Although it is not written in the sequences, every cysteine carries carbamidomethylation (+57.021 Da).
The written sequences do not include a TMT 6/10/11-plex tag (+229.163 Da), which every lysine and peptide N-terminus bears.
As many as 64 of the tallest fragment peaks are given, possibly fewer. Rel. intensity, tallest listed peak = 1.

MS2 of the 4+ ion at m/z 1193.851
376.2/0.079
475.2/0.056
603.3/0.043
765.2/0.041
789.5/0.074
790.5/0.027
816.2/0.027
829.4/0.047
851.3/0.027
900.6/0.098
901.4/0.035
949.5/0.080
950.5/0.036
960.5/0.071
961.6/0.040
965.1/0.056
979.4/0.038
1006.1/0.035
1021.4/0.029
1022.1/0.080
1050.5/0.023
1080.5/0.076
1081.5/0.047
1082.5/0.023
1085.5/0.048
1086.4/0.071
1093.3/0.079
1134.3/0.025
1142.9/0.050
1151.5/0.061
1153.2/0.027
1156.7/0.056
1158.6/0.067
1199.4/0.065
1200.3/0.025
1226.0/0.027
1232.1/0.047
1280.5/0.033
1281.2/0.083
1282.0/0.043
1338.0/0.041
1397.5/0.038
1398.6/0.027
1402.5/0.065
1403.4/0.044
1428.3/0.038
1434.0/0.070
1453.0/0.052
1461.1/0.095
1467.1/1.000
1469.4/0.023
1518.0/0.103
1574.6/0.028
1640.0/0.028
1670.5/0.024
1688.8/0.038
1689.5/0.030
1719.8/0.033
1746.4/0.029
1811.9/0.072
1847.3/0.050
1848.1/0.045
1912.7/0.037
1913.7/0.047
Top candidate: GQSTLLMPNKTAVEIQNIYNETENEVDMAMCGEQVK, confident
Modifications: only the fixed ones; Monoisotopic mass: 4771.3785 Da; Explained intensity: 26%; From protein: Eukaryotic peptide chain release factor GTP-binding subunit (SUP35, P05453); Protein positions: 517-552; Species: Saccharomyces cerevisiae; Measured neutral mass: 4771.375 Da
Fragment ions: 376.2 -> y1; 603.3 -> b4; 789.5 -> y5; 790.5 -> y5 isotope; 829.4 -> b6; 900.6 -> b13 2+; 949.5 -> y6; 950.5 -> y6 isotope; 960.5 -> b7; 961.6 -> b7 isotope; 965.1 -> b14 2+; 1080.5 -> y7; 1081.5 -> y7 isotope; 1151.5 -> y8; 1199.4 -> b18 2+; 1281.2 -> b19 2+; 1397.5 -> y10; 1398.6 -> y10 isotope

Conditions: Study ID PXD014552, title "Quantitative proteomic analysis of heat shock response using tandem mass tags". The sample under study is from Saccharomyces cerevisiae. Sample conditions: run type: fraction series; method: TMT 2-plex, multinotch SPS-MS3, Orbitrap Fusion; fraction: super-fraction 5. Fragment m/z values are accurate only to about 0.5.